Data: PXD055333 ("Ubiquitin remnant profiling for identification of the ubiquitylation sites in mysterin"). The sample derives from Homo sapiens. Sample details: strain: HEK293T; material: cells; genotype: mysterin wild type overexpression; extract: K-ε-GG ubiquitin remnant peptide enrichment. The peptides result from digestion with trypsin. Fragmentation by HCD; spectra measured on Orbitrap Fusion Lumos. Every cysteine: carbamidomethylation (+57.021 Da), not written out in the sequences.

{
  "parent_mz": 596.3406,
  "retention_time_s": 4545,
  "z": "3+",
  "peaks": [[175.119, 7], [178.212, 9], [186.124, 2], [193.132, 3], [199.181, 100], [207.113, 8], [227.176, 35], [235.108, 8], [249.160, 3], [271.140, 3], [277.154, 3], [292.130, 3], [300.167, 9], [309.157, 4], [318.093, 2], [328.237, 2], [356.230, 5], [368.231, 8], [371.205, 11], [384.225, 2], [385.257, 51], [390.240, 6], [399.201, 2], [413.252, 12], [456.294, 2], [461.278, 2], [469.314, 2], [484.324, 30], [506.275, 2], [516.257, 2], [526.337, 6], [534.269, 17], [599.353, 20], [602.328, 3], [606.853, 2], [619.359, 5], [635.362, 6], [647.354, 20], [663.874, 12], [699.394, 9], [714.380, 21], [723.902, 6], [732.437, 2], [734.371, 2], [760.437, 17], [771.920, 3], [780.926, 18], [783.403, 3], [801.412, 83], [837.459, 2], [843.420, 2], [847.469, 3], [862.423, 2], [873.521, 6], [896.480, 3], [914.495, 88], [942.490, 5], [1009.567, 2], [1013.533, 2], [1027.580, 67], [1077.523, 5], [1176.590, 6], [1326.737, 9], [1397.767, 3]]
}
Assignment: LIYAGK(gg)ILSDDVPIR, 99%
PTMs: a diglycine remnant of ubiquitin on K6 | Chemical formula: C81H135N21O24 | Mass error: +0.6 ppm | Share of listed intensity explained: 88% | Cleavages seen: 13 of 14 | Protein match: UV excision repair protein RAD23 homolog A (RAD23A, P54725) | Organism: Homo sapiens
Peaks accounted for:
- y_1, 175.119
- y_3^2, 193.132
- a_2, 199.181
- YA-CO internal, 207.113
- b_2, 227.176
- YA internal, 235.108
- IY-CO internal, 249.160
- IY internal, 277.154
- YAG internal, 292.130
- GK(gg) internal, 300.167
- SDD internal, 318.093
- K(gg)I-CO internal, 328.237
- K(gg)I internal, 356.230
- y_3-NH3, 368.231
- AGK(gg) internal, 371.205
- y_3, 385.257
- b_3, 390.240
- GK(gg)I internal, 413.252
- b_4, 461.278
- K(gg)IL internal, 469.314
- y_4, 484.324
- GK(gg)IL internal, 526.337
- YAGK(gg) internal, 534.269
- y_5, 599.353
- y_10^2, 635.362
- y_11^2, 663.874
- y_12^2, 699.394
- y_6, 714.380
- a_6, 732.437
- b_6, 760.437
- y_13-H2O^2, 771.920
- y_13^2, 780.926
- y_7-H2O, 783.403
- y_7, 801.412
- y_14^2, 837.459
- b_7, 873.521
- y_8-H2O, 896.480
- y_8, 914.495
- y_9-H2O, 1009.567
- y_9, 1027.580
- y_11, 1326.737
- y_12, 1397.767